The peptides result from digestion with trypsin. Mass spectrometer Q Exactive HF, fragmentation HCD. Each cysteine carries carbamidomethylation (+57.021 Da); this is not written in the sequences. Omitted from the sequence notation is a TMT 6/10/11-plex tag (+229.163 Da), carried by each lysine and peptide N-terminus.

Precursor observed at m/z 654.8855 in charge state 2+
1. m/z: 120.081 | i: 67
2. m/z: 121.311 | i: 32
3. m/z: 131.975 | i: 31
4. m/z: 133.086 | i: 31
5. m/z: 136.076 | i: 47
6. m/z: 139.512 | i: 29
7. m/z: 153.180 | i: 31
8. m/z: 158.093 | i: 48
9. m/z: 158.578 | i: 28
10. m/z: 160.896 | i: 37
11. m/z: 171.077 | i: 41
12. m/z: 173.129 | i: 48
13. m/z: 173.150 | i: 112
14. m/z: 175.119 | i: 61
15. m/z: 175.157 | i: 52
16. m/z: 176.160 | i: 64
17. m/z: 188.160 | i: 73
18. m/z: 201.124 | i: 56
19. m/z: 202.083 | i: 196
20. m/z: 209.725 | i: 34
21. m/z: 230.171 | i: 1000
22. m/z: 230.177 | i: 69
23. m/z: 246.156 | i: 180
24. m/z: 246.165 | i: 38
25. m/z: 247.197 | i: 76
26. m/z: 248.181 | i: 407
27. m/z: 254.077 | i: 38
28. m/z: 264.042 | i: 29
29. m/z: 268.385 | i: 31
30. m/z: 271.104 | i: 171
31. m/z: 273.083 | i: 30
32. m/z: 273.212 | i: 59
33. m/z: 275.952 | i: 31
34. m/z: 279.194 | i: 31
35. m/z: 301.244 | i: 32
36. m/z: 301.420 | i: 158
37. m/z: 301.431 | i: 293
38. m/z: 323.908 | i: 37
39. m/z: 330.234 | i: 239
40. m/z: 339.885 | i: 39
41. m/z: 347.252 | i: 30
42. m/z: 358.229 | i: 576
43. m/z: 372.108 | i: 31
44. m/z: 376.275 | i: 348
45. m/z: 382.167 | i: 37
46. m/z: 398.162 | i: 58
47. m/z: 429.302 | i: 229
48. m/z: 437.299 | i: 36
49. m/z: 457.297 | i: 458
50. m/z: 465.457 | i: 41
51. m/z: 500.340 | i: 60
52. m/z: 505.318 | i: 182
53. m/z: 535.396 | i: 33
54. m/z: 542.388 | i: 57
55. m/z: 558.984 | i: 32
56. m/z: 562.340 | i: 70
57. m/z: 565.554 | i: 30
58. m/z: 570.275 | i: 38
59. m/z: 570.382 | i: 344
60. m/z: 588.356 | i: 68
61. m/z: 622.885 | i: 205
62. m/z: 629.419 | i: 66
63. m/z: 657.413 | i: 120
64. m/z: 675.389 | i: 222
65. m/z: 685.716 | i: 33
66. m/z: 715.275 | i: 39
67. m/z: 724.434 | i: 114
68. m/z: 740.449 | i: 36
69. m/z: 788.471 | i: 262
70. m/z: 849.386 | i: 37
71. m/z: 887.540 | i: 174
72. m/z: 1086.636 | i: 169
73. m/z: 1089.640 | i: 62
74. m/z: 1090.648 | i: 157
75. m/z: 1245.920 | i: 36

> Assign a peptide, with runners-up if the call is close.
- QVLSM(ox)EK 98%

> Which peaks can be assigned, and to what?
m/z 230.171: tag ion
m/z 330.234: a1
m/z 358.229: b1
m/z 376.275: y1
m/z 429.302: a2
m/z 457.297: b2
m/z 505.318: y2
m/z 542.388: a3
m/z 570.382: b3
m/z 588.356: y3-CH4SO
m/z 622.885: prec-CH4SO++
m/z 629.419: a4
m/z 657.413: b4
m/z 675.389: y4-CH4SO
m/z 740.449: b5-CH4SO
m/z 788.471: y5-CH4SO
m/z 887.540: y6-CH4SO